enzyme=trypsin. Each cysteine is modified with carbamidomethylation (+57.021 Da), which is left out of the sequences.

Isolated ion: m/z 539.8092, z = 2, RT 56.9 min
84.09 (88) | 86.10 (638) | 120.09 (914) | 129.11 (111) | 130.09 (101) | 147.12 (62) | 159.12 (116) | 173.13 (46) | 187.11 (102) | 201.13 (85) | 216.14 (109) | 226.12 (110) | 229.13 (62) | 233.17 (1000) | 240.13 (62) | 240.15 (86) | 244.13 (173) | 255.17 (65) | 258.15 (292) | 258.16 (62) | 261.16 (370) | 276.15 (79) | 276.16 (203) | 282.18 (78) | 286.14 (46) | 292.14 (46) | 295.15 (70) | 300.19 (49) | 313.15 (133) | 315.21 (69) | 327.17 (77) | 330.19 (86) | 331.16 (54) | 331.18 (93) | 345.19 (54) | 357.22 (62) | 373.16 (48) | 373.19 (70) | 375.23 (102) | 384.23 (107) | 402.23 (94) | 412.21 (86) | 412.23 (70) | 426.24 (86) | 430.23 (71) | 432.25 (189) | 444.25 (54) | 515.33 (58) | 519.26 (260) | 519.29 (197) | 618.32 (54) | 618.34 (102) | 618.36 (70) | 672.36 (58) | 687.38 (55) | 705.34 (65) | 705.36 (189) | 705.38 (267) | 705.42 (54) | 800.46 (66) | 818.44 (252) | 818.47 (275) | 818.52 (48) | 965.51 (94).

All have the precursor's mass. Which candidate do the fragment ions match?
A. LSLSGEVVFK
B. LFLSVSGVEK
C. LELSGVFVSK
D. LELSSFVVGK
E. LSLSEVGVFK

Chosen: B (LFLSVSGVEK).

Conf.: 99%
Peaks accounted for: 147.12 [y1 +K], 276.16 [y2 +E], 375.23 [y3 +V], 432.25 [y4 +G], 519.29 [y5 +S], 618.34 [y6 +V], 705.38 [y7 +S], 818.47 [y8 +L], 965.51 [y9 +F], 261.16 [b2 +LF], 129.11 [y1-H2O], 258.15 [y2-H2O], 357.22 [y3-H2O], 687.38 [y7-H2O], 800.46 [y8-H2O], 233.17 [a2], 226.12 [int(VSG-H2O)], 244.13 [int(VSG)], 282.18 [int(LSV-H2O)], 286.14 [int(GVE)], 300.19 [int(LSV)]